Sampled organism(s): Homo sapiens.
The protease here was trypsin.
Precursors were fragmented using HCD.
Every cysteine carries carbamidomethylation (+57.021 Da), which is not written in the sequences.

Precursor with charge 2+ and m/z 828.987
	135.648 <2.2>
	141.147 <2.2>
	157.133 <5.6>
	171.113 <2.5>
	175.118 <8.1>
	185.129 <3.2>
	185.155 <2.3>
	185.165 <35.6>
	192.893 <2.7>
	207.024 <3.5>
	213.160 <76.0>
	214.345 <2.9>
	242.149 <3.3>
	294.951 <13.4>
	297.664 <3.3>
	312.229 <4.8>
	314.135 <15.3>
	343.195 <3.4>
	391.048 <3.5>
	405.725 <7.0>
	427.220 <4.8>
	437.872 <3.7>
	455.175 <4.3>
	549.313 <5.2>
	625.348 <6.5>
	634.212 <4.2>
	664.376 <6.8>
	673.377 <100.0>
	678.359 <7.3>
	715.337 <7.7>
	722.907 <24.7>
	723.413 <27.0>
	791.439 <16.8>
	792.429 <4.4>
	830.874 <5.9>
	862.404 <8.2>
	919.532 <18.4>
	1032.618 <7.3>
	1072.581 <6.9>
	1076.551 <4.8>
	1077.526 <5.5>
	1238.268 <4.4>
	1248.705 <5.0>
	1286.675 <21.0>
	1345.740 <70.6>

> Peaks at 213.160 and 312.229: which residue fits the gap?
The peaks are 99.069 apart, matching valine (V) with residue mass 99.068.

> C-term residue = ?
R (arginine).

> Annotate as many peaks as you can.
y1 (175.118); y4 (549.313); y5 (678.359); y6 (791.439); y7 (919.532); y8 (1032.618); y10 (1248.705); y11 (1345.740); y11++ (673.377); y12++ (722.907); b2 (213.160); b3 (312.229); b6 (625.348); y11-H2O++ (664.376); a2 (185.165); int. PTD (314.135); int. PTDI (427.220); y12++ iso1 (723.413)

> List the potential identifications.
VIVPTDIKIEFINR - high

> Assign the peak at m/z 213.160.
The peak at m/z 213.160 belongs to b2, i.e. the first 2 residues (VI), charge 1+.

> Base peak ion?
The ion observed at m/z 673.377 is y11++. It represents the last 11 residues (PTDIKIEFINR), charge 2+.

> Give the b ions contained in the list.
b2, b3 and b6.

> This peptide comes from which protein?
3-hydroxy-3-methylglutaryl-CoA lyase, cytoplasmic (HMGCLL1, Q8TB92), residues 94 to 107.